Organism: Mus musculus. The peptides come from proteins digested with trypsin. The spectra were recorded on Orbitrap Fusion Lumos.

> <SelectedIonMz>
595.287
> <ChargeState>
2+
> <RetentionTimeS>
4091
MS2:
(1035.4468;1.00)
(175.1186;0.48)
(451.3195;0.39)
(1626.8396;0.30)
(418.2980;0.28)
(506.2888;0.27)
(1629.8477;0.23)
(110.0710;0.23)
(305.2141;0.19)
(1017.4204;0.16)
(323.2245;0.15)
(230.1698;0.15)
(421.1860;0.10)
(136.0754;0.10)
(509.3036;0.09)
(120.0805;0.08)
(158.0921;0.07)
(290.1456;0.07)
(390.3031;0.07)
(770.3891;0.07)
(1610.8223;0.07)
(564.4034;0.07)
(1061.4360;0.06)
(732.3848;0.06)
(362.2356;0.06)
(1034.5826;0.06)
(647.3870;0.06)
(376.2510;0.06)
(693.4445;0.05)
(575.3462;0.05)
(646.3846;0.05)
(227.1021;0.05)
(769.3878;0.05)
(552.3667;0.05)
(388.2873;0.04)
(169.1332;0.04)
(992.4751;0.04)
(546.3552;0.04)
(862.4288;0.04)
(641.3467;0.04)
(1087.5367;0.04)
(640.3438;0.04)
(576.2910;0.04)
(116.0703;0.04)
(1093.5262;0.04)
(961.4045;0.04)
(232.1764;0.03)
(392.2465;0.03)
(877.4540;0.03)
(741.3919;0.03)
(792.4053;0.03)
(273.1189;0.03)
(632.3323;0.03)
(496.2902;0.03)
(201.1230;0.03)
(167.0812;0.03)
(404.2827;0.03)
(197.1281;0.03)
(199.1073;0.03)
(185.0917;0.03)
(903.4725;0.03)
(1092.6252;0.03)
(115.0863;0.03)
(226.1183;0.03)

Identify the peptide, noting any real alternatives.
[TMTpro]-GFMEMDR [0.99]

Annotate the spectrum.
y(1) 175.1186, y(2) 290.1456, y(3) 421.1860, b(1) 362.2356, b(2) 509.3036, b(3) 640.3438, b(4) 769.3878, y(1)-NH3 158.0921, y(2)-NH3 273.1189, a(4) 741.3919, F immonium 120.0805, cleaved tag 305.2141

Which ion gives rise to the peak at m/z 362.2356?
It is b(1) at m/z 362.2356: the first residue (G), charge 1+.

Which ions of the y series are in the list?
y1, y2 and y3.